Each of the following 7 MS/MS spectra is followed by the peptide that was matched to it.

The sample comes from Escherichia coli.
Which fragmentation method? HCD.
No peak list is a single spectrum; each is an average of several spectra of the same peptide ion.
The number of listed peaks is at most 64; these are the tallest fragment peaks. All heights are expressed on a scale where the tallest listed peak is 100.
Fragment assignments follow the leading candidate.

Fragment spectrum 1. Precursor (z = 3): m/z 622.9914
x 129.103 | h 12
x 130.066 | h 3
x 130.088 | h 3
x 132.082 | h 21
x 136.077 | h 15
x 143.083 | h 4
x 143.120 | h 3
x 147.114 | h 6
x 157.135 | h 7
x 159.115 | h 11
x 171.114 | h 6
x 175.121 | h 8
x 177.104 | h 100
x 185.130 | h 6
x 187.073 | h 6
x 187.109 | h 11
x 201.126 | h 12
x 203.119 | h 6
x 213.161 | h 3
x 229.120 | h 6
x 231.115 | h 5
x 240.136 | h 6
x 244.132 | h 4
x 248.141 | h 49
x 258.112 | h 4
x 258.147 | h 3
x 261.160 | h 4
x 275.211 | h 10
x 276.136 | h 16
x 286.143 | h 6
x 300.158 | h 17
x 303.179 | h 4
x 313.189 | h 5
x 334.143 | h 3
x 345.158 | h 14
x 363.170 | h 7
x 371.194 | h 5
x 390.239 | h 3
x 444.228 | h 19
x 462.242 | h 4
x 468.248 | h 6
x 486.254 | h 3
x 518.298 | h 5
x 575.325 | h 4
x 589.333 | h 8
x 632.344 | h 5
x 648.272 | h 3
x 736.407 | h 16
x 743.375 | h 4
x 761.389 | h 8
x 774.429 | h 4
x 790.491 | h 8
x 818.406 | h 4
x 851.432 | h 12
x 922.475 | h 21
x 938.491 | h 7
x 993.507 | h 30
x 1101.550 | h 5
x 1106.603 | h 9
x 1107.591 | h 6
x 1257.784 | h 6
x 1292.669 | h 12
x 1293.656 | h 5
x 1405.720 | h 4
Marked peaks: y1+ at 147.114; y2+ at 275.211; y3+ at 390.239; y4+ at 518.298; y5+ at 589.333; y6+ at 736.407; y7+ at 851.432; y8+ at 922.475; y9+ at 993.507; y10+ at 1106.603; y12+ at 1292.669; b2+ at 276.136; b3+ at 363.170; b4+ at 462.242; b5+ at 575.325; b6+ at 632.344; b7+ at 761.389; y1-H2O+ at 129.103; y1-NH3+ at 130.088; y3-NH3++ at 187.109; b3-H2O+ at 345.158; b4-H2O+ at 444.228; b7-H2O+ at 743.375; a1+ at 177.104; a2+ at 248.141; int. AA at 143.083; int. LG-CO at 143.120; int. IA-CO at 157.135; int. LG at 171.114; int. IA at 185.130; int. GE at 187.073; int. VL at 213.161; int. ASV-H2O at 240.136; int. DK at 244.132; int. AAD at 258.112; int. ASV at 258.147; int. LGE at 300.158; int. ADF at 334.143; int. GEIA at 371.194; y10+ isotope at 1107.591; y12+ isotope at 1293.656
Shortlist: {"(+57.02)-FASVLGEIAADFAQDKK": 0.99}
Mods: carbamidomethylation on the N-terminus
Bonds covered: 15 of 16
Protein: N-methyl-L-tryptophan oxidase (solA, P40874)
Species: Escherichia coli

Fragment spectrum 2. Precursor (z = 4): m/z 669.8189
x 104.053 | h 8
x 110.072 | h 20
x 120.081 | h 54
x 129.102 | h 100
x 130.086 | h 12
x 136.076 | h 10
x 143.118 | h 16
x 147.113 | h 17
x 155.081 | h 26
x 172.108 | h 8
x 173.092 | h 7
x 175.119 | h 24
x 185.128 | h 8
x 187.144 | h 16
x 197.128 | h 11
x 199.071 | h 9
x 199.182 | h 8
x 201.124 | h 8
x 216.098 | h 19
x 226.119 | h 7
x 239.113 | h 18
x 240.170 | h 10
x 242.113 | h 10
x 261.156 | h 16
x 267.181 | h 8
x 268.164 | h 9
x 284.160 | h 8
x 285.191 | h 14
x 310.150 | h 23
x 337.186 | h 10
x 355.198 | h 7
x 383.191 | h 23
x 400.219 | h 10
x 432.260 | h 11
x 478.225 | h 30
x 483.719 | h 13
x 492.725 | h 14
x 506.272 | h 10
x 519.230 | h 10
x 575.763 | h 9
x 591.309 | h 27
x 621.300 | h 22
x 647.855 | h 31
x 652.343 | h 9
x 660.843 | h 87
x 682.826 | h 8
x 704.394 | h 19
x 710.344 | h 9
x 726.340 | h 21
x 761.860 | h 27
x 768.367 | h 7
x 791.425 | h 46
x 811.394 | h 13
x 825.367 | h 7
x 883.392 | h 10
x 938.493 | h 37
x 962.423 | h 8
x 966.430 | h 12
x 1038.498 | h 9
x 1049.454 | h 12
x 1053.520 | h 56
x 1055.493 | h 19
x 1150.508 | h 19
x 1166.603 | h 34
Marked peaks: y1+ at 147.113; y2+ at 261.156; y6+ at 710.344; y7+ at 825.367; y8+ at 962.423; y9+ at 1049.454; y10+ at 1150.508; y10++ at 575.763; y12++ at 682.826; y13++ at 726.340; y14++ at 761.860; y15++ at 811.394; b2+ at 239.113; b3+ at 310.150; b5+ at 506.272; b6+ at 621.300; b7+ at 768.367; b8+ at 883.392; b9++ at 492.725; y1-H2O+ at 129.102; y1-NH3+ at 130.086; b9-H2O+ at 966.430; b9-H2O++ at 483.719; b10-H2O++ at 519.230; int. APV at 268.164; int. APVD at 383.191; Imm-H at 110.072; Imm-F at 120.081; Imm-Y at 136.076
Shortlist: {"THAPVDFDTAVASTITSHDAGY(+44.99)INK": 0.99}
Mods: nitration on Y22
Bonds covered: 18 of 24
Protein: Formate acetyltransferase 1 (pflB, P09373)
Species: Escherichia coli

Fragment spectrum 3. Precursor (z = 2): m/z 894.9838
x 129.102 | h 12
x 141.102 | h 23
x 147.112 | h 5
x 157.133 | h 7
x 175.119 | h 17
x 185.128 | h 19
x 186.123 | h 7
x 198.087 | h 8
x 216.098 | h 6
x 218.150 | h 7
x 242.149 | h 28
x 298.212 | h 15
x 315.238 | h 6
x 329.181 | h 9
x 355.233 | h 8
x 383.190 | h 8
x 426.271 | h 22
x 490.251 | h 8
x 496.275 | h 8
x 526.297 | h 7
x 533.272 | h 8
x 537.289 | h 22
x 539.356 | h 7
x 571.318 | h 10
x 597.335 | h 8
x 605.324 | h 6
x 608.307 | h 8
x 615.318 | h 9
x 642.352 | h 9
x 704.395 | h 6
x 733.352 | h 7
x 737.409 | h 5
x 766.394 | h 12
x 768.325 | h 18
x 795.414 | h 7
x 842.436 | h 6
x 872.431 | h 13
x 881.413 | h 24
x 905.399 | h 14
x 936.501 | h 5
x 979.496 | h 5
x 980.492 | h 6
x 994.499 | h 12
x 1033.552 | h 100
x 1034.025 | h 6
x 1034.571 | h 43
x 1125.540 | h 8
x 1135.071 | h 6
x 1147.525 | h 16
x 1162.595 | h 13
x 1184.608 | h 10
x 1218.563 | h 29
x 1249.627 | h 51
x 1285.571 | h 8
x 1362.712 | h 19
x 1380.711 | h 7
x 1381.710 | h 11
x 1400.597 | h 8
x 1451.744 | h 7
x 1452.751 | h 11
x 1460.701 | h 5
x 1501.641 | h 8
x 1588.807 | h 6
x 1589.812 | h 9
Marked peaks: y1+ at 175.119; y4+ at 537.289; y7+ at 766.394; y9+ at 936.501; y10+ at 1033.552; y11+ at 1162.595; y12+ at 1249.627; y13+ at 1362.712; b2+ at 185.128; b3+ at 298.212; a2+ at 157.133; int. GLSA at 329.181; y10+ isotope at 1034.571
Shortlist: {"ALLQ(+0.98)ISEPGLSAAPHQR": 0.99}
Mods: deamidation on Q4
Bonds covered: 10 of 16
Protein: Chaperone protein HscA (hscA, P0A6Z1)
Species: Escherichia coli

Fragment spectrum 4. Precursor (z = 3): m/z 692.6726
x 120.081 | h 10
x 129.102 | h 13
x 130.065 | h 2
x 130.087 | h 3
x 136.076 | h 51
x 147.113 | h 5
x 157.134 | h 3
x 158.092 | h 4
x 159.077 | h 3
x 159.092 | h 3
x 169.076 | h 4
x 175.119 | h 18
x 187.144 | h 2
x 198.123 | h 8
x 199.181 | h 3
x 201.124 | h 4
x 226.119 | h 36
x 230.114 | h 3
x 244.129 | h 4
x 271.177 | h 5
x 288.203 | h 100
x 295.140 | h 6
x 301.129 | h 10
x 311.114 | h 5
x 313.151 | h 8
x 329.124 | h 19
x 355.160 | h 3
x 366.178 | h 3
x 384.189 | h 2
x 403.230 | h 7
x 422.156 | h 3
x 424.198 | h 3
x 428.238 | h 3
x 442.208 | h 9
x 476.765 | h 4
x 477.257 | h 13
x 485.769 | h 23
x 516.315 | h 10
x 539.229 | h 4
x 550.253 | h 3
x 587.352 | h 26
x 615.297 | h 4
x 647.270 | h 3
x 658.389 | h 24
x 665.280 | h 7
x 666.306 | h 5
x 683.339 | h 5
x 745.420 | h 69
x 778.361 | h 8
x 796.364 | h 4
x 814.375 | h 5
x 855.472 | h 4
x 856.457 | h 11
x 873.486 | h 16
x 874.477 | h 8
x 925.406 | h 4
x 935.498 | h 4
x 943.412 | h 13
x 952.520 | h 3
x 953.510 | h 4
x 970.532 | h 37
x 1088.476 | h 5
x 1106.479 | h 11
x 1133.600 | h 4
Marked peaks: y1+ at 175.119; y2+ at 288.203; y3+ at 403.230; y4+ at 516.315; y5+ at 587.352; y6+ at 658.389; y7+ at 745.420; y8+ at 873.486; y9+ at 970.532; y9++ at 485.769; y10+ at 1133.600; b2+ at 329.124; b3+ at 442.208; b6+ at 814.375; b7+ at 943.412; b8+ at 1106.479; y1-NH3+ at 158.092; y2-NH3+ at 271.177; y8-H2O+ at 855.472; y8-NH3+ at 856.457; y8-H2O++ at 428.238; y9-H2O+ at 952.520; y9-NH3+ at 953.510; y9-H2O++ at 476.765; y9-NH3++ at 477.257; b2-H2O+ at 311.114; b3-H2O+ at 424.198; b4-H2O+ at 539.229; b6-H2O+ at 796.364; b7-H2O+ at 925.406; b8-H2O+ at 1088.476; a2+ at 301.129; int. SA at 159.077; int. PQ-CO at 198.123; int. PQ at 226.119; int. SAA at 230.114; int. DK at 244.129; int. PQS-H2O at 295.140; int. PQS at 313.151; int. PQSA at 384.189; int. EEY at 422.156; int. KEEY at 550.253; Imm-Y at 136.076; Imm-W at 159.092; y8+ isotope at 874.477
Shortlist: {"(+27.99)-NWIDKEEYPQSAAIDLR": 0.99}
Mods: formylation on the N-terminus
Bonds covered: 13 of 16

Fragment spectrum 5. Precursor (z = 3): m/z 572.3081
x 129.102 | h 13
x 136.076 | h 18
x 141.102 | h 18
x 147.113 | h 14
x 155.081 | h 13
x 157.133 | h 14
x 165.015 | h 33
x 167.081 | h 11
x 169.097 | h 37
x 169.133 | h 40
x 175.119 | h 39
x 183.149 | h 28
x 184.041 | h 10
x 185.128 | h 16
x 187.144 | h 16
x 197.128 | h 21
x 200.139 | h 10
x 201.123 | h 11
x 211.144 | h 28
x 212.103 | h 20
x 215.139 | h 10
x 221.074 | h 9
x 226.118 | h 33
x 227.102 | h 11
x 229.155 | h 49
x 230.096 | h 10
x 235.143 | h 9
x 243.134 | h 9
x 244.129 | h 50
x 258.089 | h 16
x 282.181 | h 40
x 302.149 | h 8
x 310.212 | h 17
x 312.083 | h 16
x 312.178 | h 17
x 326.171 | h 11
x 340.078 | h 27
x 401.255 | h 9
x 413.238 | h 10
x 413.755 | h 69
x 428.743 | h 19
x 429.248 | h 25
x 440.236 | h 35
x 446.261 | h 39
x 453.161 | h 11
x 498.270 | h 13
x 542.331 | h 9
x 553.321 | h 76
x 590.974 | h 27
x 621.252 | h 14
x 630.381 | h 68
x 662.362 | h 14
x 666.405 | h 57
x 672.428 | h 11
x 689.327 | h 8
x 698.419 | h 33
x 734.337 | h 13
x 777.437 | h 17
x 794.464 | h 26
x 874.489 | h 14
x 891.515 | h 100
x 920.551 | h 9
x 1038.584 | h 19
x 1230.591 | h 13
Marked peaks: y1+ at 175.119; y2+ at 312.178; y3+ at 440.236; y4+ at 553.321; y5+ at 666.405; y6+ at 794.464; y7+ at 891.515; y7++ at 446.261; y8+ at 1038.584; b2+ at 211.144; b3+ at 282.181; b5+ at 542.331; y6-NH3+ at 777.437; y7-NH3+ at 874.489; a2+ at 183.149; int. PALF at 429.248
Shortlist: {"LPALFC(+31.99)FPQILQHR": 0.99}
Mods: dioxidation on C6
Bonds covered: 11 of 13
Protein: Biosynthetic arginine decarboxylase (speA, P21170)
Species: Escherichia coli

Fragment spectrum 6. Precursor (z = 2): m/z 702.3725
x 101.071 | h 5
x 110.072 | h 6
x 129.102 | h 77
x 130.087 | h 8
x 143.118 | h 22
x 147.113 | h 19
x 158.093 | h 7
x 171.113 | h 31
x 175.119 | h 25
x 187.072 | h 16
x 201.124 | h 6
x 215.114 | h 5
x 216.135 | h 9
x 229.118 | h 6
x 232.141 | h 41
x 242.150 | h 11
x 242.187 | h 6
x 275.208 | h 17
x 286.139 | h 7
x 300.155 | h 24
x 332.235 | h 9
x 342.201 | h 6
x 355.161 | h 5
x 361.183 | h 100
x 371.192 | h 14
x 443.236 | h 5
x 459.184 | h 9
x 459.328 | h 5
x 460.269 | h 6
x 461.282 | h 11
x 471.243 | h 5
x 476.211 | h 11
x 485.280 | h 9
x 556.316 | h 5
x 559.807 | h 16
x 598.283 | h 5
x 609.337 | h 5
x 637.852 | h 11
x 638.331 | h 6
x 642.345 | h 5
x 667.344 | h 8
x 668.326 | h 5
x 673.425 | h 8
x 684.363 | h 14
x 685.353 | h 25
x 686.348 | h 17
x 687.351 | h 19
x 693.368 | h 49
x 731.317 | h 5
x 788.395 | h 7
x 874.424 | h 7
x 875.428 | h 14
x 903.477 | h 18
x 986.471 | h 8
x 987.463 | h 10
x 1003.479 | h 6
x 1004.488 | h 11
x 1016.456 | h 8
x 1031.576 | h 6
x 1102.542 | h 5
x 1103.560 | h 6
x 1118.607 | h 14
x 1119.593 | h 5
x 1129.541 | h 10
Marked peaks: y1+ at 147.113; y2+ at 275.208; y4+ at 459.328; y6+ at 673.425; y8+ at 903.477; y9+ at 1031.576; y10+ at 1118.607; y10++ at 559.807; y11++ at 609.337; y12++ at 637.852; b2+ at 187.072; b3+ at 286.139; b7+ at 731.317; b10+ at 1016.456; b11+ at 1129.541; y1-H2O+ at 129.102; y1-NH3+ at 130.087; y8-H2O++ at 443.236; b4-H2O+ at 355.161; b6-H2O+ at 598.283; prec-H2O++ at 693.368; y10+ isotope at 1119.593
Shortlist: {"EGVSKDDAE(+14.02)ALKK": 0.98}
Mods: methylation on E9
Bonds covered: 10 of 12
Protein: Large ribosomal subunit protein bL12 (rplL, P0A7K2)
Species: Escherichia coli

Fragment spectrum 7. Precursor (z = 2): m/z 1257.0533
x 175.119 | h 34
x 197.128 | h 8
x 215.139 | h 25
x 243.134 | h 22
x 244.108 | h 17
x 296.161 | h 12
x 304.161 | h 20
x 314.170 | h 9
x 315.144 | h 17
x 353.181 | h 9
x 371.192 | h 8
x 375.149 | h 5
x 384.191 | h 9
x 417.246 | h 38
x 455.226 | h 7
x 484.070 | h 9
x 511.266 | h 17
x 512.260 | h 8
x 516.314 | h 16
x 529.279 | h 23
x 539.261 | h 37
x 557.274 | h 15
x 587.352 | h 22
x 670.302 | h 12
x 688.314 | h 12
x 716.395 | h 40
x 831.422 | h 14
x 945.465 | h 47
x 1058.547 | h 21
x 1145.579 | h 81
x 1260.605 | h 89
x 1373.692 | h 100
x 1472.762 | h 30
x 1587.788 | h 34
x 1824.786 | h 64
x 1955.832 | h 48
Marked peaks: y1+ at 175.119; y2+ at 304.161; y3+ at 417.246; y4+ at 516.314; y5+ at 587.352; y6+ at 716.395; y7+ at 831.422; y8+ at 945.465; y9+ at 1058.547; y10+ at 1145.579; y11+ at 1260.605; y12+ at 1373.692; y13+ at 1472.762; y14+ at 1587.788; b2+ at 243.134; b3+ at 314.170; b4+ at 371.192; b5+ at 557.274; b3-H2O+ at 296.161; b4-H2O+ at 353.181; b5-H2O+ at 539.261; a2+ at 215.139; a5+ at 529.279; int. GW at 244.108; int. AGW at 315.144
Shortlist: {"ELAGWM(+15.99)C(+119.00)DVLDSINDEAVIER": 0.99}
Mods: oxidation on M6 and cysteinylation on C7
Bonds covered: 18 of 20
Protein: Serine hydroxymethyltransferase (glyA, P0A825)
Species: Escherichia coli